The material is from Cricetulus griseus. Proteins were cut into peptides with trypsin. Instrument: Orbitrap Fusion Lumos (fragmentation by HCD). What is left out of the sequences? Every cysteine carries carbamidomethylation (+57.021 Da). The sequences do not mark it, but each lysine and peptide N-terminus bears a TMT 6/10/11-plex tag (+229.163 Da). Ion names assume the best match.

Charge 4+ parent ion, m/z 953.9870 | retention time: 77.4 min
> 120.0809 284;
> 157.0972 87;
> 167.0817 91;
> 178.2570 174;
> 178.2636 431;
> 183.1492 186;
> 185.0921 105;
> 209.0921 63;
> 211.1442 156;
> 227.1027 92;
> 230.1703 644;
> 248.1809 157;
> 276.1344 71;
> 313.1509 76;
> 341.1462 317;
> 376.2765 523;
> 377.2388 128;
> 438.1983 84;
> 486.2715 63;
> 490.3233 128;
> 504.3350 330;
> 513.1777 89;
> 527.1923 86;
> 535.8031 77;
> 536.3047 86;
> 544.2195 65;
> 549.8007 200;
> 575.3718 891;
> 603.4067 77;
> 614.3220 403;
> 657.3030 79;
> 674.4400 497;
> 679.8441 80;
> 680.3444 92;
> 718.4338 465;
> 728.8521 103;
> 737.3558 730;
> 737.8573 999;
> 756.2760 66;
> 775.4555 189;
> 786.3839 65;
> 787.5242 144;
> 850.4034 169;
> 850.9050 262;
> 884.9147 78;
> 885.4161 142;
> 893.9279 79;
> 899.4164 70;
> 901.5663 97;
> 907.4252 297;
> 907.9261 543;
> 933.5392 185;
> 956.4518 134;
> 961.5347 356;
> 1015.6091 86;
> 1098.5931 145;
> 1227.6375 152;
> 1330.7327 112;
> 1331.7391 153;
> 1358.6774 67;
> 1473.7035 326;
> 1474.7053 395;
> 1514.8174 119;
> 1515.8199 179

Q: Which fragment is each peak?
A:
  120.0809 Imm-F
  157.0972 internal PS-28
  167.0817 internal PS-18
  183.1492 internal PL-28
  185.0921 internal PS
  209.0921 internal PE-18
  211.1442 internal PL
  227.1027 internal PE
  230.1703 whole tag
  276.1344 internal FQ
  313.1509 internal QPS
  341.1462 internal PEN
  376.2765 y1
  377.2388 b1
  438.1983 internal PENP
  486.2715 internal PLFQ
  490.3233 b2
  504.3350 y2
  513.1777 internal HEMD
  544.2195 internal PSMNN
  549.8007 b7^2+
  575.3718 y3
  603.4067 b3
  614.3220 b8^2+
  657.3030 internal PSMNNL
  674.4400 y4
  679.8441 b9^2+
  680.3444 b9^2+ iso1
  718.4338 b4
  737.3558 b10^2+
  737.8573 b10^2+ iso1
  775.4555 b5
  787.5242 y5
  850.4034 b12^2+
  850.9050 b12^2+ iso1
  901.5663 y6
  907.4252 b13^2+
  907.9261 b13^2+ iso1
  933.5392 a6
  961.5347 b6
  1015.6091 y7
  1098.5931 b7
  1227.6375 b8
  1330.7327 y10
  1331.7391 y10 iso1
  1358.6774 b9
  1473.7035 b10
  1474.7053 b10 iso1
  1514.8174 y12
  1515.8199 y12 iso1

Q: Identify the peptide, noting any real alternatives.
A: FILDGWHEMDPENPLFQPSPSMNNLVAQK (high)